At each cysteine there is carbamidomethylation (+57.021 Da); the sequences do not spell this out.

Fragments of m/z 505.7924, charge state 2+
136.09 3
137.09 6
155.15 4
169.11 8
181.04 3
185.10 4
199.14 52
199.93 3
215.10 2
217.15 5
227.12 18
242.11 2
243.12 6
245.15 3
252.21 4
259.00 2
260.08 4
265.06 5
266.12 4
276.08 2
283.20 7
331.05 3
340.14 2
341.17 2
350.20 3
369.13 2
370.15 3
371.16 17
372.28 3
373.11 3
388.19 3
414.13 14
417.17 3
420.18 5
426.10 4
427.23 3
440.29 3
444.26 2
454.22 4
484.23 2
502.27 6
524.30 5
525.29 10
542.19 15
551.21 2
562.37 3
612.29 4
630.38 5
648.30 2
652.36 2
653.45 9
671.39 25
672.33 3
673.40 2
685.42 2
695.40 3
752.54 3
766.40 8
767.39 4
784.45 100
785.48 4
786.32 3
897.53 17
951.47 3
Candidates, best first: {"LILEQMQK[Label:13C(6)15N(2)]": "99%"}
Elemental formula: C38[13C]6H79N9[15N]2O13S
Theoretical neutral mass: 1009.5722 Da
Mass error: -1.9 ppm
Share of listed intensity explained: 61%
Bond coverage: 7 of 7
Protein: Stress-induced-phosphoprotein 1 (STIP1, P31948)
Location: 506-513
Taxon: Homo sapiens
Order not shown by the fragments: none
Fragment annotation:
136.09 3 unknown
137.09 6 y1-H2O
155.15 4 y1
169.11 8 unknown
181.04 3 unknown
185.10 4 unknown
199.14 52 a2
199.93 3 unknown
215.10 2 unknown
217.15 5 unknown
227.12 18 b2
242.11 2 unknown
243.12 6 unknown
245.15 3 unknown
252.21 4 unknown
259.00 2 unknown
260.08 4 unknown
265.06 5 unknown
266.12 4 unknown
276.08 2 unknown
283.20 7 y2
331.05 3 unknown
340.14 2 unknown
341.17 2 unknown
350.20 3 unknown
369.13 2 unknown
370.15 3 unknown
371.16 17 unknown
372.28 3 unknown
373.11 3 unknown
388.19 3 unknown
414.13 14 y3
417.17 3 unknown
420.18 5 unknown
426.10 4 unknown
427.23 3 unknown
440.29 3 unknown
444.26 2 unknown
454.22 4 unknown
484.23 2 unknown
502.27 6 unknown
524.30 5 y4-H2O
525.29 10 y4-NH3
542.19 15 y4
551.21 2 unknown
562.37 3 unknown
612.29 4 unknown
630.38 5 unknown
648.30 2 unknown
652.36 2 unknown
653.45 9 unknown
671.39 25 y5
672.33 3 y5 13C
673.40 2 unknown
685.42 2 unknown
695.40 3 unknown
752.54 3 unknown
766.40 8 y6-H2O
767.39 4 unknown
784.45 100 y6
785.48 4 y6 13C
786.32 3 unknown
897.53 17 y7
951.47 3 unknown

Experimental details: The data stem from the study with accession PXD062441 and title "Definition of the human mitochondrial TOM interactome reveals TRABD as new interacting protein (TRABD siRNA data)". The biological source of the sample is Homo sapiens. Sample conditions: strain: HEK293 Flp-In T-REx; material: whole cell lysate; medium: SILAC DMEM high glucose with 10% dialyzed FBS; time: 72 h after siRNA transfection; silac mix: TRABD siRNA versus non-targeting siRNA. Enzyme used for proteolysis: trypsin. Acquisition details: instrument Orbitrap Ascend, fragmentation HCD. Fragment masses are of low resolution, good to about 0.5 m/z.